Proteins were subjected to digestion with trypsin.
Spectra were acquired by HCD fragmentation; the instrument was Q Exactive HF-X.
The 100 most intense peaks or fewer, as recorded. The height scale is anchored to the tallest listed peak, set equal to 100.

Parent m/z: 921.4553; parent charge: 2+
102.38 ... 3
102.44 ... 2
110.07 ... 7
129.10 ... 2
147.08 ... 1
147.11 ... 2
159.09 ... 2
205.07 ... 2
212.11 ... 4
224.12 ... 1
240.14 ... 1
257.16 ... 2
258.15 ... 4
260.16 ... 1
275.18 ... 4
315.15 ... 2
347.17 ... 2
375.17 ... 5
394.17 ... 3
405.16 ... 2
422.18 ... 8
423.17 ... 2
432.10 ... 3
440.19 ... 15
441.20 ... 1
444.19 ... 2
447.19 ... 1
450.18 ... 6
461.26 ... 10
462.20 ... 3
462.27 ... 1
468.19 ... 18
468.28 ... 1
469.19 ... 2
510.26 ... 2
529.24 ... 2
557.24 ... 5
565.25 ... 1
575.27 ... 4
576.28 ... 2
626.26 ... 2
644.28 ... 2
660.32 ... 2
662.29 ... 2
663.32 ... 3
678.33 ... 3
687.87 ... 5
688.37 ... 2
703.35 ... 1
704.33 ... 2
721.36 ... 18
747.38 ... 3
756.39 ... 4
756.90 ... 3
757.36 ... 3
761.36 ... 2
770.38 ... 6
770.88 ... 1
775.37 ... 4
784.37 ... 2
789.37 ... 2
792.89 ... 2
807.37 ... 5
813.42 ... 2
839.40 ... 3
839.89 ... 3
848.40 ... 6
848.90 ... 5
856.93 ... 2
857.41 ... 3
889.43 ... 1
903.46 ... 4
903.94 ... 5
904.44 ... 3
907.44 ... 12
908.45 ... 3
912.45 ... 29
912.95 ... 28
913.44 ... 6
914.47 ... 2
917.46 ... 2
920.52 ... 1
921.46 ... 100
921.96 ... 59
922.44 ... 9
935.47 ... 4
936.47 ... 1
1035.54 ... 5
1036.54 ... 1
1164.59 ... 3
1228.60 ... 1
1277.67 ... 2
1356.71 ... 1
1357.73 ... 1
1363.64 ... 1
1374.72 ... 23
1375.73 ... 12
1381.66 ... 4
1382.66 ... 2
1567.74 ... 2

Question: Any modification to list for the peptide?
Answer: No, nothing to report.

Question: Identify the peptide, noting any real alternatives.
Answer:
1. ESNHPIEKPFSDWQK: firm

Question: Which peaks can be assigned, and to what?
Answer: immonium H = 110.07 | y1-H2O = 129.10 | y1 = 147.11 | immonium W = 159.09 | y2-H2O = 257.16 | y2-NH3 = 258.15 | y2 = 275.18 | int WQ = 315.15 | a4 = 440.19 | a4 iso1 = 441.20 | int PFSD = 447.19 | b4-H2O = 450.18 | y3 = 461.26 | b4 = 468.19 | b4 iso1 = 469.19 | b5 = 565.25 | y4 = 576.28 | b6-H2O = 660.32 | y5 = 663.32 | b6 = 678.33 | y11²⁺ = 687.87 | y11²⁺ iso1 = 688.37 | y12-H2O²⁺ = 747.38 | y12²⁺ = 756.39 | y12²⁺ iso1 = 756.90 | b13-H2O²⁺ = 775.37 | b13²⁺ = 784.37 | b7-H2O = 789.37 | b7 = 807.37 | y13²⁺ = 813.42 | b14-H2O²⁺ = 839.40 | b14-H2O²⁺ iso1 = 839.89 | b14²⁺ = 848.40 | b14²⁺ iso1 = 848.90 | y14²⁺ = 856.93 | y7-H2O = 889.43 | y7 = 907.44 | y7 iso1 = 908.45 | precursor-H2O²⁺ = 912.45 | precursor-H2O²⁺ iso1 = 912.95 | b8-H2O = 917.46 | precursor²⁺ = 921.46 | precursor²⁺ iso1 = 921.96 | b8 = 935.47 | b8 iso1 = 936.47 | y8 = 1035.54 | y8 iso1 = 1036.54 | y9 = 1164.59 | y10 = 1277.67 | y11-H2O = 1356.71 | b12-H2O = 1363.64 | y11 = 1374.72 | y11 iso1 = 1375.73 | b12 = 1381.66 | b12 iso1 = 1382.66 | b13 = 1567.74

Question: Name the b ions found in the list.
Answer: b4, b5, b6, b7, b8, b12, b13 and b14.

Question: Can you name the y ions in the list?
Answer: y1, y2, y3, y4, y5, y7, y8, y9, y10, y11, y12, y13 and y14.